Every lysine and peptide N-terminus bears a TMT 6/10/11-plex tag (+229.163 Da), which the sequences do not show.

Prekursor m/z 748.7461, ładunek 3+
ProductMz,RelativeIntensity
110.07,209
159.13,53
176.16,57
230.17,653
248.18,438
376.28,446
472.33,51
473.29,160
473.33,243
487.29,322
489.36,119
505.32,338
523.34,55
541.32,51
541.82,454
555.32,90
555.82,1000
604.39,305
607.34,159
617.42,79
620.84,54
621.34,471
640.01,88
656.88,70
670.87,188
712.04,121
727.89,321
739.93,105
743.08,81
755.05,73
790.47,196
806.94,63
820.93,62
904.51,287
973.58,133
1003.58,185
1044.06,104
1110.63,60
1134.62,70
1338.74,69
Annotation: 110.07: Imm-H, 230.17: intact tag, 376.28: y1+, 487.29: b4++, 505.32: y2+, 555.82: b5++, 604.39: y3+, 621.34: b6++, 670.87: b7++, 727.89: b8++, 743.08: p-NH3+++, 790.47: y4+, 820.93: b9++, 904.51: y5+, 973.58: b4+, 1003.58: y6+, 1110.63: b5+, 1134.62: y7+
ID: KEQEHMVNWVEK
Conf.: almost certain, 99%
Chemical formula: C92[13C]12H165N22[15N]3O27S
Monoisotopic mass: 2243.2341 Da
Error: -7.9 ppm
Intensity explained: 66%
Backbone bonds with an ion: 8 of 11
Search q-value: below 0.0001
Neutral mass: 2243.216 Da
Residues whose order the peaks leave open: K1-E4

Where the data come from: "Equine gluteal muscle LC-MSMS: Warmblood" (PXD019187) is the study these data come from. Organism: Equus caballus. Sample conditions: strain: Warmblood; material: gluteus medius muscle; mixed groups: myofibrillar myopathy and control horses in one TMT10 set; extract: RIPA buffer protein extract, tryptic peptides. Cleavage enzyme: trypsin. Which instrument? Q Exactive HF.